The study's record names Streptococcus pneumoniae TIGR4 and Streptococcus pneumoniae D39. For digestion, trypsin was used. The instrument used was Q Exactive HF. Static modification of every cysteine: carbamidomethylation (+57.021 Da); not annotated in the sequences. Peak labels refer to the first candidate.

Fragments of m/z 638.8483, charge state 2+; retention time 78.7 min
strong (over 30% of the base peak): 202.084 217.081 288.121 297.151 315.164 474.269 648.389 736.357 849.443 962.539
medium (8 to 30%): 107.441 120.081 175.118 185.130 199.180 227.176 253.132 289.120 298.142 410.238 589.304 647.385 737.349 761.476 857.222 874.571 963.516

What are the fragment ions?
175.118  y1
474.269  y4
589.304  y5
736.357  y6
849.443  y7
962.539  y8
202.084  b2
315.164  b3
297.151  b3-H2O
298.142  b3-NH3
410.238  b4-H2O
199.180  int(LI-CO)
227.176  int(LI)
120.081  F immonium

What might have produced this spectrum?
NSLILFDELGR
Assignment confidence: 99%